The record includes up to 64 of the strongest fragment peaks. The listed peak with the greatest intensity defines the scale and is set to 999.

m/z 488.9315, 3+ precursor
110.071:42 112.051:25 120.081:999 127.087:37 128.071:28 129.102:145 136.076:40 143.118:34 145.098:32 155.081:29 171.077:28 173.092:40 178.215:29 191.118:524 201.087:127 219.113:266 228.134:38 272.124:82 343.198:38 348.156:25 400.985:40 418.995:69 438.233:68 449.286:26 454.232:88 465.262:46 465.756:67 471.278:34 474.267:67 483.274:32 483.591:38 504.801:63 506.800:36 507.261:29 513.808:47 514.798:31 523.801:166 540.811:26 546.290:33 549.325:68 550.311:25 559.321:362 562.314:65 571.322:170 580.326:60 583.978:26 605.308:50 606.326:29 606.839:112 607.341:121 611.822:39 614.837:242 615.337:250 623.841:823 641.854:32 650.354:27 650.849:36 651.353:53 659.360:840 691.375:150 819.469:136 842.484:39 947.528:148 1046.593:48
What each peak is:
immonium F 120.081
AE-CO internal 173.092
a2 191.118
AE internal 201.087
b2 219.113
VQ internal 228.134
AEA internal 272.124
KVD internal 343.198
b3 348.156
y8-H2O 2+ 465.262
y8-NH3 2+ 465.756
y8 2+ 474.267
y9-H2O 2+ 514.798
y9 2+ 523.801
y10-H2O 2+ 550.311
y10 2+ 559.321
y11-H2O 2+ 614.837
y11-H2O 2+ 13C 615.337
y11 2+ 623.841
y12-H2O 2+ 650.354
y12-NH3 2+ 650.849
y12-NH3 2+ 13C 651.353
y12 2+ 659.360
y6 691.375
y7 819.469
y8 947.528
y9 1046.593
Proposed peptides:
- FAEAVQKSRKVDS - 99%
Modifications: none; Formula: C63H105N19O21; Error: -0.4 ppm; Explained intensity: 75%; Source protein: Carbamoyl-phosphate synthase [ammonia], mitochondrial (CPS1, P31327); Neutral mass: 1463.773 Da; Residues whose order the peaks leave open: S8-S13

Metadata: organism=Homo sapiens. Experimental condition: extract: HLA-I bound peptides (immunoprecipitation). Proteolytic digestion was not part of the sample preparation. Acquired on Orbitrap Fusion Lumos with HCD.